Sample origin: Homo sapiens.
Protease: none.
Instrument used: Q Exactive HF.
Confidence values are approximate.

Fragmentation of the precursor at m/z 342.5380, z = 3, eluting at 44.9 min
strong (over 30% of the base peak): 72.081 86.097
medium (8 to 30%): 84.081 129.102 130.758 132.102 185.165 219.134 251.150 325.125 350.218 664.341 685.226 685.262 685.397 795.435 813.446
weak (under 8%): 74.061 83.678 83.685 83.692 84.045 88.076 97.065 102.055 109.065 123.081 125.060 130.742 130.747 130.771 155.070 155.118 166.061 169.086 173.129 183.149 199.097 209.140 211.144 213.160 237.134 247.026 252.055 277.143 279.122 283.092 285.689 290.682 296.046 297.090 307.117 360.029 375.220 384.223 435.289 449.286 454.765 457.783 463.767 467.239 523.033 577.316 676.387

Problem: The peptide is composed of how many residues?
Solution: Length: 9 residues.

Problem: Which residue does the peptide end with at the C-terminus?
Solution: L/I, leucine or isoleucine.

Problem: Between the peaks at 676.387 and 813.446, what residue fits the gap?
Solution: Here the gap is 137.059, a match for histidine (H) with its residue mass of 137.059.

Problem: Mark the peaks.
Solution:
| m/z | ion |
|---|---|
| 132.102 | y1 |
| 219.134 | y2 |
| 577.316 | y5 |
| 676.387 | y6 |
| 813.446 | y7 |
| 463.767 | y8++ |
| 213.160 | b2 |
| 350.218 | b3 |
| 449.286 | b4 |
| 795.435 | y7-H2O |
| 454.765 | y8-H2O++ |
| 185.165 | a2 |
| 209.140 | HV-CO internal |
| 237.134 | HV internal |
| 251.150 | LH internal |
| 72.081 | V immonium |
| 74.061 | T immonium |
| 84.045 | E-H2O immonium |
| 84.081 | K-NH3 immonium |
| 86.097 | L/I immonium |
| 102.055 | E immonium |

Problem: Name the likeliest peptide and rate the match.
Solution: VLHVKTESL
ID confidence: 0.99

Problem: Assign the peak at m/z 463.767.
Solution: The peak at m/z 463.767 comes from y8++, that is, the last 8 residues (LHVKTESL), charge 2+.

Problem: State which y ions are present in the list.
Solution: y1, y2, y5, y6, y7 and y8.

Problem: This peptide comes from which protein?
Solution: Cyclic AMP-dependent transcription factor ATF-6 beta (ATF6B, Q99941), residues 121 to 129.

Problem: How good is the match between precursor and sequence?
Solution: Against the calculated m/z of 342.5378, the error is +0.5 ppm.